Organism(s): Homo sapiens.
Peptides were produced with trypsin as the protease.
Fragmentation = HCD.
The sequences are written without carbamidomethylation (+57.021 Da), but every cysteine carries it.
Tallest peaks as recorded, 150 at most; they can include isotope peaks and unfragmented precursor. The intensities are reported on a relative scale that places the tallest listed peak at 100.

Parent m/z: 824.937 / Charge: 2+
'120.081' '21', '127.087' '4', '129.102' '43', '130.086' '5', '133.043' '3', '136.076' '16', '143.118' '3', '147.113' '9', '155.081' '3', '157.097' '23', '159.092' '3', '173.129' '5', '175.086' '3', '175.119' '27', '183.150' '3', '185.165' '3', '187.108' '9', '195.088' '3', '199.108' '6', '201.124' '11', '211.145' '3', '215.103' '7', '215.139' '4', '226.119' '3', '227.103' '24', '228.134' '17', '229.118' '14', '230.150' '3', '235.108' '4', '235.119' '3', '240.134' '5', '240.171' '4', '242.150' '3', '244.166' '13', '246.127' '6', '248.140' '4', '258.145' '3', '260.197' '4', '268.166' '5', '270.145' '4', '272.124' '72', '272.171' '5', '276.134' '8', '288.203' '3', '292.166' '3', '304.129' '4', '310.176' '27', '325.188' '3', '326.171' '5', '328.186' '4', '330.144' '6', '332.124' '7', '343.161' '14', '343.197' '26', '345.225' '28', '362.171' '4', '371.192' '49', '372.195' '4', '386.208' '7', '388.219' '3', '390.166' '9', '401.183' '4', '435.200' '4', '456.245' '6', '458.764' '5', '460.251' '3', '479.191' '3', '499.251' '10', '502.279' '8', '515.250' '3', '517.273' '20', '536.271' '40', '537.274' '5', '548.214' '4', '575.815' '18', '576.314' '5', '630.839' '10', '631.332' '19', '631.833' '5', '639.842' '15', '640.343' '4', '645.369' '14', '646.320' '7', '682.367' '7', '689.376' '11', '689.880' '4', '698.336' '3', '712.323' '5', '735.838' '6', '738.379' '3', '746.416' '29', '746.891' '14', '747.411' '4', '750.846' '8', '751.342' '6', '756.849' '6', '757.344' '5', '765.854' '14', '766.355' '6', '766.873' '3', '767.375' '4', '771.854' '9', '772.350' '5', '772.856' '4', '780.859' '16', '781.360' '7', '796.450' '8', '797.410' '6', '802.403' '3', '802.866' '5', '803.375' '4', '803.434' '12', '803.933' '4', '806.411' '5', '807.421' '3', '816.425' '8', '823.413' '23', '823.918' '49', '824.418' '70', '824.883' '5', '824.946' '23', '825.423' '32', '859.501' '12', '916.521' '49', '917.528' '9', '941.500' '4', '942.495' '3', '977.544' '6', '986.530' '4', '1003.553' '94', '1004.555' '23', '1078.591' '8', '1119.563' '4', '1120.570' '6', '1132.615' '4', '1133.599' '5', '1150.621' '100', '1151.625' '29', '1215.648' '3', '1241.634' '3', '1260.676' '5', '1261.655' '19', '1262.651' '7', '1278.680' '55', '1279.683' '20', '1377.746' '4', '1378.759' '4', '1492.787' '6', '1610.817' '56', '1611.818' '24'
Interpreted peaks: 175.119 y1 +R, 345.225 y3 +AV, 460.251 y4 +D, 517.273 y5 +G, 645.369 y6 +K, 746.416 y7 +T, 859.501 y8 +L, 916.521 y9 +G, 458.764 y9^2, 1003.553 y10 +S, 502.279 y10^2, 1150.621 y11 +F, 575.815 y11^2, 1278.680 y12 +Q, 639.842 y12^2, 1377.746 y13 +V, 689.376 y13^2, 1492.787 y14 +D, 746.891 y14^2, 157.097 b1 +[Carbamyl]-L, 272.124 b2 +D, 371.192 b3 +V, 499.251 b4 +Q, 646.320 b5 +F, 986.530 y10-17, 1133.599 y11-17, 1260.676 y12-18, 1261.655 y12-17, 630.839 y12-18^2, 631.332 y12-17^2, 738.379 y14-17^2, 129.102 a1, 343.197 a3, 816.425 p-17^2, 187.108 internal DV-28, 215.103 internal DV, 215.139 internal LT, 228.134 internal VQ, 230.150 internal TK, 235.108 internal FS, 240.134 internal SGL-18, 248.140 internal QF-28, 258.145 internal SGL, 276.134 internal QF, 343.161 internal DVQ, 120.081 immonium F, 372.195 b3 M+1, 576.314 y11^2 M+1, 631.833 y12-17^2 M+1, 640.343 y12^2 M+1, 689.880 y13^2 M+1, 917.528 y9 M+1, 1004.555 y10 M+1, 1151.625 y11 M+1, 1262.651 y12-17 M+1, 1279.683 y12 M+1, 1378.759 y13 M+1
Hits: {"[Carbamyl]-LDVQFSGLTKGDAVR": 0.99}
Modified residues: carbamylation on the N-terminus
Formula: C71H117N21O24
Monoisotopic mass: 1647.8580 Da
Intensity explained: 56%
Cleavages seen: 13 of 14
From protein: Filamin-A (FLNA, P21333)
Location: 907-921
Precursor neutral mass: 1647.859 Da